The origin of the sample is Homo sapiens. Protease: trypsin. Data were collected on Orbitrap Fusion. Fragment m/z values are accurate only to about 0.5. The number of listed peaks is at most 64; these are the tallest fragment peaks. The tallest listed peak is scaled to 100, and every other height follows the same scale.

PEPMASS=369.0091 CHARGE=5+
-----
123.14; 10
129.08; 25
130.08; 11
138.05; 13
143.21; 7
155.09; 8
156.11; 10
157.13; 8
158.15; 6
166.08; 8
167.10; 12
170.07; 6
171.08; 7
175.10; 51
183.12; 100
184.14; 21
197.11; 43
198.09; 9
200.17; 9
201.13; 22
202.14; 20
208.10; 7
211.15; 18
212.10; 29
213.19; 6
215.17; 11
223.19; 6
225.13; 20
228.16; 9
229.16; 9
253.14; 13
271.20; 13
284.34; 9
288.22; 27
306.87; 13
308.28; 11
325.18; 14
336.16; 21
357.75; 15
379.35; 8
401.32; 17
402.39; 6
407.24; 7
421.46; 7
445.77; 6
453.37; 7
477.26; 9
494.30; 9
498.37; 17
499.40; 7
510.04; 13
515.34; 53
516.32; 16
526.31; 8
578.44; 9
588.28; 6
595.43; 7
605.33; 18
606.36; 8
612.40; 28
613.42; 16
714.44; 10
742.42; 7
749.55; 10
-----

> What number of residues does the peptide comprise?
15 amino acid residues.

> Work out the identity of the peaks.
175.10 [y1]; 201.13 [a2 or y3++]; 211.15 [b2-H2O]; 271.20 [y2-NH3]; 288.22 [y2]; 306.87 [y5++]; 401.32 [y3]; 402.39 [y3 isotope]; 510.04 [y8++]; 515.34 [y4]; 516.32 [y4 isotope]; 578.44 [y9++]; 595.43 [y5-NH3]; 612.40 [y5]; 742.42 [y12++]; 749.55 [y6]

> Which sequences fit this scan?
EVEIQSHLRHPNILR
Certainty: 99%

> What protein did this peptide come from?
Aurora kinase A (AURKA, O14965), residues 181 to 195.

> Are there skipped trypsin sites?
1 missed: after R9.

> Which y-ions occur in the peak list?
y1, y2, y3, y4, y5, y6, y8, y9 and y12.

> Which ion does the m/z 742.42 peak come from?
What appears at m/z 742.42 is y12++, namely the last 12 residues (IQSHLRHPNILR), charge 2+.